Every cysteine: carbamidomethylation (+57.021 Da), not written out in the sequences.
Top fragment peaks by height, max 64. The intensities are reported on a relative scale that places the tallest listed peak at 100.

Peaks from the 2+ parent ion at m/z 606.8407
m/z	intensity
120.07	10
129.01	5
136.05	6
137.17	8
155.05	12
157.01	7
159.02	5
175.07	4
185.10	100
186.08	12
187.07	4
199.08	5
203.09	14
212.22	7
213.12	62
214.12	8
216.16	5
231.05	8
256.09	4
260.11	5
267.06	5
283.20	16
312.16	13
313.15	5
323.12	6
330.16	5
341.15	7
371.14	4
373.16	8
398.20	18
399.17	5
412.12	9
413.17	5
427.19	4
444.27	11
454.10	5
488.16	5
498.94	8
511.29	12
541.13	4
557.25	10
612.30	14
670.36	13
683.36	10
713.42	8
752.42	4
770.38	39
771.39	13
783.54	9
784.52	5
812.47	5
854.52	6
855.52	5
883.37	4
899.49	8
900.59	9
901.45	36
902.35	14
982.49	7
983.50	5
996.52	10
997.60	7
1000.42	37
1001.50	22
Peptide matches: {"VIVMSATLDAGK(+8)": "99%"}
Matched intensity: 59% | Organism: Homo sapiens | Precursor neutral mass: 1211.667 Da | Stretches of unproven order: none
Marked peaks: y1 at 155.05, y2 at 212.22, y3 at 283.20, y4 at 398.20, y5 at 511.29, y6 at 612.30, y7 at 683.36, y8 at 770.38, y9 at 901.45, y10 at 1000.42, y11++ at 557.25, b2 at 213.12, b3 at 312.16, y1-H2O at 137.17, y8-H2O at 752.42, y9-H2O at 883.37, y10-H2O at 982.49, a2 at 185.10, y4 isotope at 399.17, y8 isotope at 771.39, y9 isotope at 902.35

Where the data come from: Source organism: Homo sapiens. The instrument was Orbitrap Fusion. MS2 resolution: low (0.5 m/z tolerance).